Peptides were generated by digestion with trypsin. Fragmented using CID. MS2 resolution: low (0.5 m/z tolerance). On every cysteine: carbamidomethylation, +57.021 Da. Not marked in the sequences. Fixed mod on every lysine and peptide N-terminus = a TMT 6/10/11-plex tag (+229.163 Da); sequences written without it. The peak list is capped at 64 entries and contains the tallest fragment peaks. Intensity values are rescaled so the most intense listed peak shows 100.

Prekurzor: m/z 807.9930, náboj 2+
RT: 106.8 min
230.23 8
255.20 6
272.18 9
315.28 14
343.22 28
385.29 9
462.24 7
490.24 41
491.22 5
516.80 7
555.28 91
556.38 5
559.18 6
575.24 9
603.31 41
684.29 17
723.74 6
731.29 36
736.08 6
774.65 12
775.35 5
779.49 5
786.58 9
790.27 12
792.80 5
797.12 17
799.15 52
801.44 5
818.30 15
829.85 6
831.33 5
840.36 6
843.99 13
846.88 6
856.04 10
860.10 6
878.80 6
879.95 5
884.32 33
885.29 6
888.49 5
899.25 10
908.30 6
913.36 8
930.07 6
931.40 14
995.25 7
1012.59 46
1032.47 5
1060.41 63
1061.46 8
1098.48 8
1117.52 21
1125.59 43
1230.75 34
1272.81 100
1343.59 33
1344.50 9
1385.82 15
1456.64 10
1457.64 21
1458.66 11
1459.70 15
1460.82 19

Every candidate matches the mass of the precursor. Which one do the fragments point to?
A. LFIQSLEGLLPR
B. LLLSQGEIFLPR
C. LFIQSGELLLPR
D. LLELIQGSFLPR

Candidate A, LFIQSLEGLLPR. The matched b and y ions number 19 for A, 8 for B, 15 for C and 6 for D.

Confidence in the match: 0.99
Labelled peaks:
y2 +PR	272.18
y3 +L	385.29
y5 +GL	555.28
y6 +E	684.29
y7 +L	797.12
y8 +S	884.32
y9 +Q	1012.59
y10 +I	1125.59
y11 +F	1272.81
b1 +L	343.22
b2 +F	490.24
b3 +I	603.31
b4 +Q	731.29
b5 +S	818.30
b6 +L	931.40
b7 +E	1060.41
b8 +G	1117.52
b9 +L	1230.75
b10 +L	1343.59
y7-H2O	779.49
b5-NH3	801.44
b6-H2O	913.36
a1	315.28
a2	462.24
a3	575.24
a5	790.27
a7	1032.47
precursor-H2O(2+)	799.15
b2 M+1	491.22
y5 M+1	556.38
y8 M+1	885.29
b7 M+1	1061.46
b10 M+1	1344.50